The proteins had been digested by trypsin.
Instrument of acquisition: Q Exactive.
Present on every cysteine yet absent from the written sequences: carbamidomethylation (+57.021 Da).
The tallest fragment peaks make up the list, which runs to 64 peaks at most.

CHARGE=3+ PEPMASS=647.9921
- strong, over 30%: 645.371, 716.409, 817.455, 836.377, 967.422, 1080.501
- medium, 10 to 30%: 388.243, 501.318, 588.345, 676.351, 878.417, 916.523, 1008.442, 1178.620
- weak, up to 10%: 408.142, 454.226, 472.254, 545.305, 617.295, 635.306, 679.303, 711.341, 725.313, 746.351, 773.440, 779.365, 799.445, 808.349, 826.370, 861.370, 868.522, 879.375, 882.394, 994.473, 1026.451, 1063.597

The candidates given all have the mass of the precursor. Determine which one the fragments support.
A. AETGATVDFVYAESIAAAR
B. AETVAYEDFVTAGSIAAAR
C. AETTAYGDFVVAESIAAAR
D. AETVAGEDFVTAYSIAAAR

B.

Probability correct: 99%
Peaks accounted for: 408.14 = int. YED; 454.23 = b5-H2O; 501.32 = y5; 588.35 = y6; 617.30 = b6-H2O; 635.31 = b6; 645.37 = y7; 716.41 = y8; 799.45 = y9-H2O; 817.46 = y9; 861.37 = b8-H2O; 879.38 = b8; 916.52 = y10; 1008.44 = b9-H2O; 1026.45 = b9; 1063.60 = y11; 1178.62 = y12